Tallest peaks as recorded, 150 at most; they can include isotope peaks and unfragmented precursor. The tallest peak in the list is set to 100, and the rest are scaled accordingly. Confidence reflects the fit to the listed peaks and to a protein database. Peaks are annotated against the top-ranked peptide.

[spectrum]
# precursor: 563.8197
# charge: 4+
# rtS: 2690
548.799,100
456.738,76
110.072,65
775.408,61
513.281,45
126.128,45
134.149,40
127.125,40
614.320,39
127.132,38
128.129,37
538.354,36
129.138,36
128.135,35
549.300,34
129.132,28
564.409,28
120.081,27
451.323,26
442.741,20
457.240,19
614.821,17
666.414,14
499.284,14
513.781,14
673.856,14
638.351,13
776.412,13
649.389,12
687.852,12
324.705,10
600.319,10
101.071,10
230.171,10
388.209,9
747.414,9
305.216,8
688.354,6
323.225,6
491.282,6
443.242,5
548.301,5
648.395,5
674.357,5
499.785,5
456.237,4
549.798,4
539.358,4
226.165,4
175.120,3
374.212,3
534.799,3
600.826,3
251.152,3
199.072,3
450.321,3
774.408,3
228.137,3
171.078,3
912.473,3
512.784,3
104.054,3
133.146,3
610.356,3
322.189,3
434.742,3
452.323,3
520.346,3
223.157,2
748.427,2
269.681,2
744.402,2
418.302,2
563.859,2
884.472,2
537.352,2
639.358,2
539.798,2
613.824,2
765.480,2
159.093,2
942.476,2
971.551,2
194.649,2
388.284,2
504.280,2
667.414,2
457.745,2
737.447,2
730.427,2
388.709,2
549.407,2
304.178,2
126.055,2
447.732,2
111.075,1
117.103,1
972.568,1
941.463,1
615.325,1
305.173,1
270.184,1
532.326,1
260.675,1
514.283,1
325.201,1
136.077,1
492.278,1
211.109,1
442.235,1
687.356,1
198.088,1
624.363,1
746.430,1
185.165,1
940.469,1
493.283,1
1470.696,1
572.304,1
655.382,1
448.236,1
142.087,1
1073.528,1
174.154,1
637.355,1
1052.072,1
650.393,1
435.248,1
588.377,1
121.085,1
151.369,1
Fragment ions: 451.323 y1 | 226.165 y1(2+) | 538.354 y2 | 269.681 y2(2+) | 666.414 y3 | 765.480 y4 | 491.282 b2 | 638.351 b3 | 775.408 b4 | 388.209 b4(2+) | 912.473 b5 | 456.738 b5(2+) | 513.281 b6(2+) | 548.799 b7(2+) | 614.320 b8(2+) | 687.852 b9(2+) | 744.402 b10(2+) | 572.304 b12(3+) | 520.346 y2-H2O | 260.675 y2-H2O(2+) | 649.389 y3-NH3 | 324.705 y3-H2O(2+) | 325.201 y3-NH3(2+) | 730.427 y10-H2O(2+) | 447.732 b5-H2O(2+) | 504.280 b6-H2O(2+) | 539.798 b7-H2O(2+) | 610.356 a3 | 747.414 a4 | 884.472 a5 | 223.157 internal HI-CO | 228.137 internal VQ | 251.152 internal HI | 322.189 internal HIA | 101.071 imm(Q) | 104.054 imm(M) | 110.072 imm(H) | 120.081 imm(F) | 305.216 whole tag | 126.128 reporter | 127.125 reporter | 127.132 reporter | 128.129 reporter | 128.135 reporter | 129.132 reporter | 129.138 reporter | 133.146 reporter | 134.149 reporter | 111.075 imm(H) isotope | 121.085 imm(F) isotope | 270.184 y2(2+) isotope | 388.709 b4(2+) isotope | 448.236 b5-H2O(2+) isotope | 452.323 y1 isotope | 457.240 b5(2+) isotope | 457.745 b5(2+) 2nd isotope | 513.781 b6(2+) isotope | 514.283 b6(2+) 2nd isotope | 539.358 y2 isotope | 549.300 b7(2+) isotope | 549.798 b7(2+) 2nd isotope | 614.821 b8(2+) isotope | 615.325 b8(2+) 2nd isotope | 639.358 b3 isotope | 650.393 y3-NH3 isotope | 667.414 y3 isotope | 688.354 b9(2+) isotope | 776.412 b4 isotope
Best candidate: [+304.2071]-GEFHHIAMFLVQSK[+304.2071] (99%)
Mods: a TMTpro tag on the N-terminus and a TMTpro tag on K14
Calculated mass: 2251.2433 Da
Precursor mass error: +2.8 ppm
Explained intensity: 83%
Bond coverage: 12 of 13
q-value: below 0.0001
From protein: Inactive dipeptidyl peptidase 10 (Dpp10, Q6NXK7)
Position in protein: 397-410
Species: Mus musculus
Neutral mass: 2251.250 Da

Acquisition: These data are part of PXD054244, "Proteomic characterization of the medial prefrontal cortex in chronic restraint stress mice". Material from Mus musculus was analysed. Recorded for this sample: material: medial prefrontal cortex. Protein digestion was performed with trypsin. Instrument | Orbitrap Fusion Lumos.